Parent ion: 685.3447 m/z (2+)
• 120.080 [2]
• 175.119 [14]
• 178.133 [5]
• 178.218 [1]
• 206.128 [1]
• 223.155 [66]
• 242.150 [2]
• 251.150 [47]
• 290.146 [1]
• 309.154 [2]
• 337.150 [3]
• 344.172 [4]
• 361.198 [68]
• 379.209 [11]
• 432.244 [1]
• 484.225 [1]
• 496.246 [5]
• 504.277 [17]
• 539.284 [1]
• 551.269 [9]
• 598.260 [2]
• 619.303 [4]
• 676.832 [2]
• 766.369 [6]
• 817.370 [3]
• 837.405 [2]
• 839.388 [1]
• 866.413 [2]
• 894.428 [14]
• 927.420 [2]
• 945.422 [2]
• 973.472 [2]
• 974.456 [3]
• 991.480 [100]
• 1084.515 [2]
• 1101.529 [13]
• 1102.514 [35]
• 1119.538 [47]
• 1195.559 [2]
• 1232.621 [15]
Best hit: HIQPGAFDTLDR - high, 99%
Backbone bonds with an ion: 10 of 11
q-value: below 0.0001
Organism: Homo sapiens
Observed mass: 1368.675 Da
Identified fragments: 991.480 = y9, 361.198 = b3-H2O, 223.155 = a2, 1119.538 = y10, 251.150 = b2, 1102.514 = y10-NH3, 504.277 = y4, 1232.621 = y11, 894.428 = y8, 175.119 = y1, 1101.529 = y10-H2O, 379.209 = b3, 551.269 = y10-H2O++, 766.369 = y6, 496.246 = y9++, 619.303 = y5, 974.456 = y9-NH3, 973.472 = y9-H2O, 866.413 = b8, 676.832 = precursor-NH3++, 120.080 = Imm-F, 242.150 = internal IQ, 837.405 = y7, 1195.559 = b11, 290.146 = y2

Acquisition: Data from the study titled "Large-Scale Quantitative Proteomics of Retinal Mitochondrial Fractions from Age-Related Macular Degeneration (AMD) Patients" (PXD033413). Biological source: Homo sapiens. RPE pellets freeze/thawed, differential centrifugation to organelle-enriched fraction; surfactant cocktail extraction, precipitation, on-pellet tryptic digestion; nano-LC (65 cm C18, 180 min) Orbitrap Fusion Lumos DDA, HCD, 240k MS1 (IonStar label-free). Experimental condition: material: retinal pigment epithelium, organelle-enriched fraction; clinical group: early AMD (Minnesota Grading System stage 2). Proteolysis: trypsin. Recorded on Orbitrap Fusion Lumos.